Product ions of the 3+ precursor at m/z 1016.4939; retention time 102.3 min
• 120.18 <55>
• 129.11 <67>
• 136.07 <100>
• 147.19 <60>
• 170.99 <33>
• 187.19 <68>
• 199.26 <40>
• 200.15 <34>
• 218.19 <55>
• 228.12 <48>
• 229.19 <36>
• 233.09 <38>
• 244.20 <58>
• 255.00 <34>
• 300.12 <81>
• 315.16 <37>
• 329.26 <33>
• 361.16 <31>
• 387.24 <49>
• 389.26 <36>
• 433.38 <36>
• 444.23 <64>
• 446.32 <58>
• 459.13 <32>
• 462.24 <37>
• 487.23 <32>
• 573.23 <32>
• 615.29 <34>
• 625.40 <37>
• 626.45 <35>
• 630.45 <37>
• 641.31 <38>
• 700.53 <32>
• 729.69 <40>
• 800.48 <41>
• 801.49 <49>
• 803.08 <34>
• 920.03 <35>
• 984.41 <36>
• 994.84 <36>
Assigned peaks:
120.18: immonium F
136.07: immonium Y
147.19: y1
187.19: b2
300.12: b3
700.53: y6
801.49: y7
Sequences that fit:
1. GELIGNDAYAVAEFVEKPDIDTAGDYFK (confidence 0.90)
Mods: none
Theoretical neutral mass: 3046.4448 Da
Precursor error: +5.0 ppm
Intensity explained: 25%
Bonds covered: 5 of 27
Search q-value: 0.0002
Precursor neutral mass: 3046.460 Da

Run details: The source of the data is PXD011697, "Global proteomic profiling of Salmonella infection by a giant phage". This one is from Salmonella phage SPN3US. The sample: material: cells; medium: M9CA medium with glucose. Proteins were digested with trypsin. Instrument of acquisition: Orbitrap Fusion Lumos. The fragment scans are low resolution (about ±0.5 m/z).